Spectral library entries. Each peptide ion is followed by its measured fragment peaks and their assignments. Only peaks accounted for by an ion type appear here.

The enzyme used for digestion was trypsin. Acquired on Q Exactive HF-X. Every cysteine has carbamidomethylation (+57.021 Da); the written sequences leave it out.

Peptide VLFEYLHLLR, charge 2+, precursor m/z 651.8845
-----
102.05 10 immonium E
110.07 15 immonium H
120.08 100 immonium F
136.07 31 immonium Y
175.12 41 y1
185.16 87 a2
213.16 55 b2
288.20 16 y2
401.29 22 y3
463.27 8 y7-H2O²⁺
472.28 10 y7²⁺
538.34 53 y4
545.80 22 y8²⁺
602.35 11 y9²⁺
814.49 62 y6
943.53 53 y7
1090.60 87 y8
-----
Certainty: near certain, 99%

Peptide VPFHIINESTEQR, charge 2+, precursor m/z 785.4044
-----
110.07 40 immonium H
112.09 3 immonium R-NH3
120.08 10 immonium F
169.13 17 a2
175.12 14 y1
197.13 20 b2
217.13 5 internal-PF-CO
223.15 16 internal-HI-CO
245.13 3 internal-PF
251.15 19 internal-HI
257.14 3 internal-FH-CO
285.13 17 internal-FH
286.15 6 y2-NH3
303.18 27 y2
326.18 6 b3-H2O
344.19 4 b3
364.23 3 internal-HII
382.19 32 internal-PFH
398.22 8 internal-FHI
432.22 3 y3
453.26 19 a4
481.25 29 b4
495.27 21 internal-PFHI
533.27 3 y4
566.34 14 a5
594.34 18 b5
613.81 50 y10²⁺
620.30 17 y5
687.34 8 y11²⁺
707.42 3 b6
727.36 5 y12-NH3²⁺
735.87 23 y12²⁺
736.37 24 y12²⁺+i
749.34 10 y6
776.88 4 precursor-NH3²⁺
863.38 40 y7
976.46 100 y8
1072.53 3 y9-NH3
1089.55 61 y9
1226.61 18 y10
1373.67 24 y11
-----
Certainty: near certain, 99%

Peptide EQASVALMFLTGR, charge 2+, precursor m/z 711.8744
-----
102.05 14 a1
120.08 13 immonium F
131.08 4 internal-AS-CO
159.08 7 internal-AS
169.10 4 internal-SV-H2O
175.12 19 y1
187.11 7 internal-SV
215.14 4 internal-LT
232.14 7 y2
240.10 78 b2-H2O
241.08 8 b2-NH3
258.11 24 b2
311.13 32 b3-H2O
316.16 7 y3-NH3
329.14 8 b3
333.19 12 y3
392.20 5 internal-LMF
398.17 19 b4-H2O
429.24 4 y4-NH3
446.27 14 y4
497.23 14 b5-H2O
568.27 14 b6-H2O
576.32 3 y5-NH3
593.34 31 y5
724.38 41 y6
837.46 41 y7
908.50 100 y8
1007.56 21 y9
1094.60 29 y10
1165.63 40 y11
-----
Certainty: near certain, 99%

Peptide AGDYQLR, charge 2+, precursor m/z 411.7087
-----
101.07 37 a2
112.09 5 immonium R-NH3
129.07 53 b2
136.08 49 immonium Y
145.06 5 internal-GD-CO
158.09 14 y1-NH3
173.06 6 internal-GD
175.12 49 y1
244.09 23 b3
271.17 12 y2-NH3
288.20 33 y2
290.17 4 y4²⁺
292.13 10 internal-YQ
379.16 4 a4
398.25 4 y3-H2O
399.23 15 y3-NH3
407.15 6 b4
416.26 50 y3
562.30 7 y4-NH3
579.32 100 y4
677.32 4 y5-NH3
694.35 62 y5
733.36 7 y6-H2O
751.37 88 y6
-----
Certainty: near certain, 99%